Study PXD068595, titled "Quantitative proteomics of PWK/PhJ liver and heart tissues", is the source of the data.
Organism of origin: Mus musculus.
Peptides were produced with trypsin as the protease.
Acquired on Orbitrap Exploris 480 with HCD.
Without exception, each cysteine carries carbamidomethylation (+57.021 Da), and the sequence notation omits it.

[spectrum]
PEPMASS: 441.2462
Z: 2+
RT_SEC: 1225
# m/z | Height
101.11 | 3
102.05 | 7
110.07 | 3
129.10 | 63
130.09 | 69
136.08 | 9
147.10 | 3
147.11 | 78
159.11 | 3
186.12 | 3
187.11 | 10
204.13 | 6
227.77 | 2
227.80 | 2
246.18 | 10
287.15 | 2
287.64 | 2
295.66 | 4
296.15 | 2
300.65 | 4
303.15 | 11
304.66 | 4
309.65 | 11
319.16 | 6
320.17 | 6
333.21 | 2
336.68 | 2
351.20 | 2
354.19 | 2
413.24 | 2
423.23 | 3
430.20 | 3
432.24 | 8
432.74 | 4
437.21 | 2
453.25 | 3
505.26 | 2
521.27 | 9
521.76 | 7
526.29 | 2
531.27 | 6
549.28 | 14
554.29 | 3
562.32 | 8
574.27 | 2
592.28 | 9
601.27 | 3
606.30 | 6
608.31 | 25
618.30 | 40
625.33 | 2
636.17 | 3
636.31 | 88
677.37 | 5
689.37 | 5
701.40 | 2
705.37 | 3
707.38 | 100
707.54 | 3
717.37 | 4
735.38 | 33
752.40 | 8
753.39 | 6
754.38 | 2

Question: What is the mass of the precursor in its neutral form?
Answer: 880.478 Da, which is the difference m/z − 1.00728 multiplied by 2.

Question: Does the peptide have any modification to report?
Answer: The answer is no.

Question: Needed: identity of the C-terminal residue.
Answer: Residue: lysine (K).

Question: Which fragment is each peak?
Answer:
147.11 y(1)
246.18 y(2)
333.21 y(3)
562.32 y(6)
320.17 b(2)
549.28 b(5)
636.31 b(6)
735.38 b(7)
129.10 y(1)-H2O
130.09 y(1)-NH3
701.40 y(7)-NH3
351.20 y(7)-NH3(2+)
303.15 b(2)-NH3
531.27 b(5)-H2O
618.30 b(6)-H2O
309.65 b(6)-H2O(2+)
717.37 b(7)-H2O
608.31 a(6)
707.38 a(7)
432.24 prec-H2O(2+)
432.74 prec-NH3(2+)
159.11 internal SV-CO
187.11 internal SV
101.11 Imm-K
136.08 Imm-Y

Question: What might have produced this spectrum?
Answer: YRAGTSVK (prob. 99%)

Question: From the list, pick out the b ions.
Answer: b2, b5, b6 and b7.

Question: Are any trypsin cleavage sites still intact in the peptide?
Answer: Cleavage did not occur after R2; the total is 1.

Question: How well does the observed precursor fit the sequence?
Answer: The m/z should be 441.2456 in theory, so the error is +1.3 ppm.

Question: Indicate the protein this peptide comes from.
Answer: Titin (Ttn, A2ASS6), residues 28673 to 28680.